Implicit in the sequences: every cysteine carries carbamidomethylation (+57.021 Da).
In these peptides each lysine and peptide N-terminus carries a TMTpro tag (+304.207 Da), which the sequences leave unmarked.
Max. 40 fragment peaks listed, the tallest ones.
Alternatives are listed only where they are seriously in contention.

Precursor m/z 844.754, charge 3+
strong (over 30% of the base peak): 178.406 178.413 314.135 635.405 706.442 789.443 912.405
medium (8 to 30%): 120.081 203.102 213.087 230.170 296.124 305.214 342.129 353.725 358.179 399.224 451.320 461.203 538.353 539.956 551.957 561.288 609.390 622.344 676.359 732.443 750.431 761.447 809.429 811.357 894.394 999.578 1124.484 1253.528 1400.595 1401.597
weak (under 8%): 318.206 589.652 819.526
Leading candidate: SCGSS[Formyl]TPDEFPTDIPGTK
Conf.: 0.30
Could also be: SCGS[Formyl]STPDEFPTDIPGTK, probability 0.30; S[Formyl]CGSSTPDEFPTDIPGTK, probability 0.30
The peaks do not settle the modification site.
From protein: Eukaryotic translation initiation factor 2 subunit 3 (EIF2S3, P41091); Position in protein: 104-121; Measured neutral mass: 2531.240 Da
Peak labels (top candidate): y4 706.44, internal-S[Formyl]TP 314.14, b6 912.41, y1 451.32, b9 1253.53, internal-PDE 342.13, b10 isotope 1401.60, b10 1400.60, y4++ 353.73, internal-S[Formyl]TP-H2O 296.12, y3 609.39, b5 811.36, b8 1124.48, b6-H2O 894.39, internal-FPTD 461.20, Imm-F 120.08, intact tag 305.21, y5 819.53

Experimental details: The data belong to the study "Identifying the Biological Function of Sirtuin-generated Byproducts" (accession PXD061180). Taxon: Homo sapiens. Sample details: strain: HCT116; material: cell lysate; extract: soluble fraction after 48-58 °C heat gradient; multiplexed treatments: water control, O-acetyl-ADP-ribose, ADP-ribose, nicotinamide, NAD, AMP (1 mM each). Digested with trypsin. Note that the data were acquired on Orbitrap Fusion Lumos with HCD fragmentation.